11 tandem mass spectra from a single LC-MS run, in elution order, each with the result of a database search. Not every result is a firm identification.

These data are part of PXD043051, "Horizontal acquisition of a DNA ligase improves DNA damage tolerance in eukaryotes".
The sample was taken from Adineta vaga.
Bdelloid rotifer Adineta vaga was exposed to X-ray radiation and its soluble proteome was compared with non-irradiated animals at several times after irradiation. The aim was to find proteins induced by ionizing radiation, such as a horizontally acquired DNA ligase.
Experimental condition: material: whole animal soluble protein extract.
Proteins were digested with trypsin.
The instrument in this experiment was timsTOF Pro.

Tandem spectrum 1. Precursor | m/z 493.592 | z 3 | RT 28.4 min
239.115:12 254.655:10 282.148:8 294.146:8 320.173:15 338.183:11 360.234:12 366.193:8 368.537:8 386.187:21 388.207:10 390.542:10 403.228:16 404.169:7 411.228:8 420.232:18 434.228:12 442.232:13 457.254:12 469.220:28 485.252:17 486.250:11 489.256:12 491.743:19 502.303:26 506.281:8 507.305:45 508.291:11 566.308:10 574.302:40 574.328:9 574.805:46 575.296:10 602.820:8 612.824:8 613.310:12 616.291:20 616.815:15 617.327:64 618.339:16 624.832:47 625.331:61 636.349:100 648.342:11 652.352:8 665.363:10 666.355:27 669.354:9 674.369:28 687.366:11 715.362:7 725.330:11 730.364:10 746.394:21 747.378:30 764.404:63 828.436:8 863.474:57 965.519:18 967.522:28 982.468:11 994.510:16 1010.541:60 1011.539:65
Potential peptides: {"MVTHFVQEFK(cam)R": 0.75, "something unlisted": 0.25}
Peak identities: 239.12 (TH internal), 320.17 (VTH-H2O internal), 338.18 (VTH internal), 360.23 (y2), 469.22 (b4), 485.25 (VTHF internal), 507.31 (y3), 574.30 (y8²⁺), 574.81 (y8²⁺ iso1), 616.29 (b5), 618.34 (y4-H2O), 624.83 (y9²⁺), 625.33 (y9²⁺ iso1), 636.35 (y4), 665.36 (y10-H2O²⁺), 674.37 (y10²⁺), 687.37 (a6), 715.36 (b6), 746.39 (y5-H2O), 747.38 (y5-NH3), 764.40 (y5), 863.47 (y6), 1010.54 (y7), 1011.54 (y7 iso1)

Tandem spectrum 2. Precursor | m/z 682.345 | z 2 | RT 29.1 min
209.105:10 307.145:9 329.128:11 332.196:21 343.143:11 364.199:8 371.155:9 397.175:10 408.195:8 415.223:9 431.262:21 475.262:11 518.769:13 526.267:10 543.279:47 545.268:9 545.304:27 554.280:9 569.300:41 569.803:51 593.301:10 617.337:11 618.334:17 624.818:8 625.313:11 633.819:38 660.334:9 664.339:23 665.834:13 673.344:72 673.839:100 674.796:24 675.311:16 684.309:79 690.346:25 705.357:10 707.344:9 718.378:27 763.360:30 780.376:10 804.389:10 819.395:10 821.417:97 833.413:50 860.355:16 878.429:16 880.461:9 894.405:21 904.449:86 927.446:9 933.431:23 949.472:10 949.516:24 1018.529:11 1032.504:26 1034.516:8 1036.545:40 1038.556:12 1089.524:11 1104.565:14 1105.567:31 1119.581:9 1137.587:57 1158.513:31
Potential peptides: {"PETSKFENVGQK": 0.99}
Peak identities: 332.20 (y3), 397.18 (b4-H2O), 431.26 (y4), 475.26 (y8²⁺), 518.77 (y9²⁺), 543.28 (b5), 545.27 (b10²⁺), 545.30 (y5), 569.30 (y10²⁺), 569.80 (y10²⁺ iso1), 624.82 (y11-H2O²⁺), 625.31 (y11-NH3²⁺), 633.82 (y11²⁺), 673.34 (precursor-H2O²⁺), 673.84 (precursor-NH3²⁺), 690.35 (b6), 804.39 (y7-NH3), 819.40 (b7), 821.42 (y7), 933.43 (b8), 949.52 (y8), 1018.53 (y9-H2O), 1032.50 (b9), 1036.55 (y9), 1089.52 (b10), 1119.58 (y10-H2O), 1137.59 (y10)

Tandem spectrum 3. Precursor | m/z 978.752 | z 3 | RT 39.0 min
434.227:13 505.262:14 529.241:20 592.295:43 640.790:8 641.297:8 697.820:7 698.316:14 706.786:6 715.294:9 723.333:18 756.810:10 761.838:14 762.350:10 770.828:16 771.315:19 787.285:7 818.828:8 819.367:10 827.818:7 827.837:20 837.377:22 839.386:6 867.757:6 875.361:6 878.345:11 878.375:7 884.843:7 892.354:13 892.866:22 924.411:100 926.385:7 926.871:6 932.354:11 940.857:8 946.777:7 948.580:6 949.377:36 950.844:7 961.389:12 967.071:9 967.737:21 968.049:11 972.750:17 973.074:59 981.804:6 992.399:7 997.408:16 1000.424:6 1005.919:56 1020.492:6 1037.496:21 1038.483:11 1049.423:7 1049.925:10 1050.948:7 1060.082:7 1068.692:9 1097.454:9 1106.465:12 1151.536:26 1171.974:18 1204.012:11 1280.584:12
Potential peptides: no reliable match

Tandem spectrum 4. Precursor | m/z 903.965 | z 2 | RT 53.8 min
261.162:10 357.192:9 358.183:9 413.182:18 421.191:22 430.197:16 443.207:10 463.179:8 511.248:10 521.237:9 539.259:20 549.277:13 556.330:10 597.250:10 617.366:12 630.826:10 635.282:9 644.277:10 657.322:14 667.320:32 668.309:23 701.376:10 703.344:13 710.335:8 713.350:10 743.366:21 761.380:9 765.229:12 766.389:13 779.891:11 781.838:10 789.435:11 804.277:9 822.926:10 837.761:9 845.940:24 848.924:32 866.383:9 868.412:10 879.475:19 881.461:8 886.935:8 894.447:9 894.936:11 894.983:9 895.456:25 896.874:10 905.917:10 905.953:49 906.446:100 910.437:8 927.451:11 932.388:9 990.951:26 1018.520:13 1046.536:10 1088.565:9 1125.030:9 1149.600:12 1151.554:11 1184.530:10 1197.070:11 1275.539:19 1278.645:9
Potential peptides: {"DNLSVQNGVIVQYSNR with an M+1 precursor": 0.90}
Peak identities: 358.18 (y3-H2O), 430.20 (b4), 511.25 (b5-H2O), 521.24 (y4-H2O), 539.26 (y4), 630.83 (y11-NH3²⁺), 657.32 (b6), 667.32 (y5), 766.39 (y6), 845.94 (y15²⁺), 879.48 (y7), 894.45 (precursor-H2O²⁺), 894.94 (precursor-NH3²⁺), 910.44 (b9-NH3), 927.45 (b9), 1018.52 (y9-NH3), 1149.60 (y10)

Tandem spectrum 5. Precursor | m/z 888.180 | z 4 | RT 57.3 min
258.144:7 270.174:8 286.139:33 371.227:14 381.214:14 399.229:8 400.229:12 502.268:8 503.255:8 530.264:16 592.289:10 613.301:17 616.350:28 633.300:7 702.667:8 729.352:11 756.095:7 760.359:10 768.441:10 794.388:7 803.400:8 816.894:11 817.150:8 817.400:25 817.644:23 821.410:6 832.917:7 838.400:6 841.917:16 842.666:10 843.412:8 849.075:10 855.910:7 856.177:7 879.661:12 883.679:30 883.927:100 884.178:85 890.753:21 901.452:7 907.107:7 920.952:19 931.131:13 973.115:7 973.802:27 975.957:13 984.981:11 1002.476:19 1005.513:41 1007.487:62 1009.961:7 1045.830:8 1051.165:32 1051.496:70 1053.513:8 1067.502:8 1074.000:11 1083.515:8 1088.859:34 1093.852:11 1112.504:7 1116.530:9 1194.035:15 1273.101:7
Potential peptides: {"EGVLMTEAEENKLNQTSFIKEEPEYPMLAGK + an aluminium ion in place of three protons (+23.958 Da) (site open)": 0.40, "something unlisted": 0.60}
Peak identities: 258.14 (a3), 286.14 (b3), 371.23 (y4-NH3), 381.21 (b4-H2O), 399.23 (b4), 502.27 (y5-NH3), 503.26 (y9²⁺), 530.26 (b5), 613.30 (b6-H2O), 616.35 (y6), 702.67 (y18³⁺), 760.36 (b7), 816.89 (y28⁴⁺), 817.15 (y28⁴⁺ iso1), 817.40 (y28⁴⁺ iso2), 817.64 (y28⁴⁺ iso3), 838.40 (y14²⁺), 849.08 (b22³⁺), 883.68 (precursor-H2O⁴⁺), 883.93 (precursor-NH3⁴⁺), 884.18 (precursor-NH3⁴⁺ iso1), 907.11 (y23³⁺), 973.80 (y25³⁺), 1002.48 (b18-H2O²⁺), 1005.51 (y9), 1007.49 (y26³⁺), 1051.17 (y27³⁺), 1051.50 (y27³⁺ iso1), 1053.51 (y18²⁺), 1088.86 (y28³⁺), 1116.53 (y10-H2O), 1273.10 (b22²⁺)

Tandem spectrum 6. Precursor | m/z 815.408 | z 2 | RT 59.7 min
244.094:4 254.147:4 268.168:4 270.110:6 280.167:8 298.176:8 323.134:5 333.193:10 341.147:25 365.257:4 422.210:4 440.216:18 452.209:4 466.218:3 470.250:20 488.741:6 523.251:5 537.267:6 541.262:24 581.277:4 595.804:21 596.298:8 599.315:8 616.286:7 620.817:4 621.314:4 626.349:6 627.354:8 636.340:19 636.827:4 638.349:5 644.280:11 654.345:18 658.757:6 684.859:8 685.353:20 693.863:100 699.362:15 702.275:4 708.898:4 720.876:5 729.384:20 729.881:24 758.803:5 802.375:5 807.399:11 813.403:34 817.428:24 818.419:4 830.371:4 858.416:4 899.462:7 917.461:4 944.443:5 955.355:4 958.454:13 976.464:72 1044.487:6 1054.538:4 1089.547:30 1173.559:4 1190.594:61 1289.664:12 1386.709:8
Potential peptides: {"GDAPVTIYNTQHWK": 0.99}
Peak identities: 244.09 (b3), 268.17 (APV internal), 280.17 (PVT-H2O internal), 298.18 (PVT internal), 323.13 (b4-H2O), 333.19 (y2), 341.15 (b4), 422.21 (b5-H2O), 440.22 (b5), 470.25 (y3), 488.74 (y7²⁺), 523.25 (b6-H2O), 541.26 (b6), 581.28 (y4-NH3), 595.80 (y9²⁺), 626.35 (a7), 636.34 (b7-H2O), 636.83 (y10-NH3²⁺), 654.35 (b7), 684.86 (y11-H2O²⁺), 685.35 (y11-NH3²⁺), 693.86 (y11²⁺), 699.36 (y5), 720.88 (y12-NH3²⁺), 729.38 (y12²⁺), 729.88 (y12²⁺ iso1), 813.40 (y6), 958.45 (y7-H2O), 976.46 (y7), 1089.55 (y8), 1173.56 (y9-NH3), 1190.59 (y9), 1289.66 (y10), 1386.71 (y11)

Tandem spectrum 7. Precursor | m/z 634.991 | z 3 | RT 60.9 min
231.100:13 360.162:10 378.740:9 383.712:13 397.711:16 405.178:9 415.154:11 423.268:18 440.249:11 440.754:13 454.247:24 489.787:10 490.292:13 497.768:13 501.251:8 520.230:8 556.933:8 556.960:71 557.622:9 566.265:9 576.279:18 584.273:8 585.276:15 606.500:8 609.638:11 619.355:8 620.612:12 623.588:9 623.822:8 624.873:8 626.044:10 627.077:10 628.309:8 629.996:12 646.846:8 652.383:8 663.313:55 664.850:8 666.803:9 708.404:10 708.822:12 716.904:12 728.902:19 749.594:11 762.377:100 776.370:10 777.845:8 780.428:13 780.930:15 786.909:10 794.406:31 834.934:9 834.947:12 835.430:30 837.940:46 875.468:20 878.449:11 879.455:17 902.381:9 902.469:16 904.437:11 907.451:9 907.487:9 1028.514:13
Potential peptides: {"FSPN(deam)QKDPLIVSAGWDK": 0.75, "FSPNQ(deam)KDPLIVSAGWDK": 0.10, "something unlisted": 0.15}
The site of the modification is ambiguous.
Peak identities for the leading candidate: 556.96 (y15³⁺), 576.28 (y5), 584.27 (PN(deam)QKD internal), 663.31 (y6), 728.90 (y13²⁺), 762.38 (y7), 834.93 (y15²⁺), 875.47 (y8), 878.45 (y16²⁺), 1028.51 (b9)

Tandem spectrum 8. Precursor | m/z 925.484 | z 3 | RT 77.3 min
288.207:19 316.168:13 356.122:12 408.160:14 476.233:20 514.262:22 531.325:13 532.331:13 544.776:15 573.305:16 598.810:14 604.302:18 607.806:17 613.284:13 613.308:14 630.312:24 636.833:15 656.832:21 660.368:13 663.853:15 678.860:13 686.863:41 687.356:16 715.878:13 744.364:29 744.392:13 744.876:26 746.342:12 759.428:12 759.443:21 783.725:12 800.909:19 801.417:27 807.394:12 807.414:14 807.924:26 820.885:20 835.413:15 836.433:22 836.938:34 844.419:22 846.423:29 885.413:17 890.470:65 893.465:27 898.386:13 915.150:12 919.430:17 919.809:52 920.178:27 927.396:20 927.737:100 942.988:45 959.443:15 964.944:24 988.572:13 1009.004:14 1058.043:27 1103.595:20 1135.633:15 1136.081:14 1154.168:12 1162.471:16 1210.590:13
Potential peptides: {"RVED(me)SKDDQTAIDLANVMVEAATLR": 0.15, "RVE(me)DSKDDQTAIDLANVMVEAATLR": 0.10, "R(me)VEDSKDDQTAIDLANVMVEAATLR": 0.10, "something unlisted": 0.65}
The site of the modification is ambiguous.
Peak identities for the leading candidate: 288.21 (y2), 514.26 (b4), 531.33 (y5), 630.31 (b11²⁺), 660.37 (y6), 744.36 (b13²⁺), 759.44 (y7), 800.91 (b14²⁺), 801.42 (b14²⁺ iso1), 836.43 (b15²⁺), 836.94 (b15²⁺ iso1), 844.42 (b7), 890.47 (y8), 919.81 (precursor-NH3³⁺), 942.99 (b17²⁺), 959.44 (b8), 1058.04 (b19²⁺), 1103.60 (y10)

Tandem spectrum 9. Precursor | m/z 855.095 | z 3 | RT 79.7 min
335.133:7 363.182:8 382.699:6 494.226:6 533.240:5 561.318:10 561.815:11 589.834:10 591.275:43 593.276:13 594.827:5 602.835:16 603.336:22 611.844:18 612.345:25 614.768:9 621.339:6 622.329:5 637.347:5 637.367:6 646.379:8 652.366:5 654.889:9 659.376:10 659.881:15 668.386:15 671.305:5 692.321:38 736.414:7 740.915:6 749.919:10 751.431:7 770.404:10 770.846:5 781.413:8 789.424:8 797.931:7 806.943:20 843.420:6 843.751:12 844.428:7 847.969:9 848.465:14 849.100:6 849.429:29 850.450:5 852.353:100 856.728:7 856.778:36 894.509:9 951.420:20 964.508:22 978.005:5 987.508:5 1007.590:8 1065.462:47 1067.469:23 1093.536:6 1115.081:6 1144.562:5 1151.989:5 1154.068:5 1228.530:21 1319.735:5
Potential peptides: unassigned

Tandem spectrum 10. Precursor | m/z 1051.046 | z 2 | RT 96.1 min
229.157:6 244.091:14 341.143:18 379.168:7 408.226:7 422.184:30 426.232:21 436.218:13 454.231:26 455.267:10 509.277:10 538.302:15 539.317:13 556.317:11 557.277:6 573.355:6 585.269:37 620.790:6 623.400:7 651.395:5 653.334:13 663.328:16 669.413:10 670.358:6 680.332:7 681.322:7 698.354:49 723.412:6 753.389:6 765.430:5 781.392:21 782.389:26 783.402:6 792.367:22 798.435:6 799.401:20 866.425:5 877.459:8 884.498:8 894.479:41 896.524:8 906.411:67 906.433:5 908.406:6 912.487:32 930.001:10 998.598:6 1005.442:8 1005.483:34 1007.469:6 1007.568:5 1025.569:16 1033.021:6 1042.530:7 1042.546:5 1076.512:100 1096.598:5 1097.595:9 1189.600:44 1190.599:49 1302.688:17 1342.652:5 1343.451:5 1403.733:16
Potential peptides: no reliable match

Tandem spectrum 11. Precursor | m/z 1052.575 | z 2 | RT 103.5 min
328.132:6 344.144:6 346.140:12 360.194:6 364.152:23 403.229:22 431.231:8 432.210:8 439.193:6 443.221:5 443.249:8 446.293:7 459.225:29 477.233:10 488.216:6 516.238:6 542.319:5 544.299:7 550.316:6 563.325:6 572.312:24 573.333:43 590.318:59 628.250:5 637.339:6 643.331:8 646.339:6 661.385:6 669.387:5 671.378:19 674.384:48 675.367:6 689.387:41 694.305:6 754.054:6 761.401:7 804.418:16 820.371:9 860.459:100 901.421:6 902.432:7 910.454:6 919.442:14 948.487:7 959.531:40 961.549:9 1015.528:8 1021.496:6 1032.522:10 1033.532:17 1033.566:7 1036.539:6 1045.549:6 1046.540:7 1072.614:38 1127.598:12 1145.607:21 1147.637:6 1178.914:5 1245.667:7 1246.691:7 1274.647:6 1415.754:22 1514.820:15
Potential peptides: {"EFSLLVDDLLVWT(fo)GILDK": 0.30, "EFSLLVDDLLVWTGILDK(fo)": 0.10, "something unlisted": 0.60}
The site of the modification is ambiguous.
Peak identities for the leading candidate: 344.14 (DDL internal), 346.14 (b3-H2O), 364.15 (b3), 459.23 (b4-H2O), 477.23 (b4), 572.31 (b5-H2O), 590.32 (b5), 671.38 (b6-H2O), 674.38 (y6), 689.39 (b6), 804.42 (b7), 860.46 (y7), 901.42 (b8-H2O), 902.43 (b8-H2O iso1), 919.44 (b8), 959.53 (y8), 1032.52 (b9), 1072.61 (y9), 1127.60 (b10-H2O), 1145.61 (b10), 1415.75 (y12), 1514.82 (y13)